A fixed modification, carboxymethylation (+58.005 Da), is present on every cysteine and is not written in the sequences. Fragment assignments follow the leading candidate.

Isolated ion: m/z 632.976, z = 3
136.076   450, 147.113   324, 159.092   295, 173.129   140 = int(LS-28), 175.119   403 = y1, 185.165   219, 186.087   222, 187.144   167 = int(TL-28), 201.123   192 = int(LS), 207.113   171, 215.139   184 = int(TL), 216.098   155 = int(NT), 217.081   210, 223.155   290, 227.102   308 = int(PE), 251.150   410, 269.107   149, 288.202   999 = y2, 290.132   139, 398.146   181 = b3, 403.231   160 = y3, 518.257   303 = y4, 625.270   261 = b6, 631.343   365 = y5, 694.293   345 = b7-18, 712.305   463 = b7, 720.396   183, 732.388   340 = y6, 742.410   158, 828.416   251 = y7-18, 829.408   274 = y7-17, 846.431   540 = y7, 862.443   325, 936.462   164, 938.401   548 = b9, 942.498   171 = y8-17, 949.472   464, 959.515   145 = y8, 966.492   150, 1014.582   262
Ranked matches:
1. CVHGGLSPEINTLDDIR - very strong
Monoisotopic mass: 1895.9047 Da
Explained intensity: 60%
Backbone bonds with an ion: 11 of 16
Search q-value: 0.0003
Precursor neutral mass: 1895.906 Da
Peptide ends: one end was not made by the enzyme
Order not shown by the fragments: C1-H3, G4-L6, P8-E9

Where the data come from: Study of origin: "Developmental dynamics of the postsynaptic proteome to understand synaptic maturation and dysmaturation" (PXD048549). The study covers Callithrix jacchus and Mus musculus. Sample conditions: health: normal; time: adult; extract: postsynaptic density fraction. Proteins were subjected to digestion with trypsin. The fragmentation method was HCD, and the measurements were made on Q Exactive HF-X.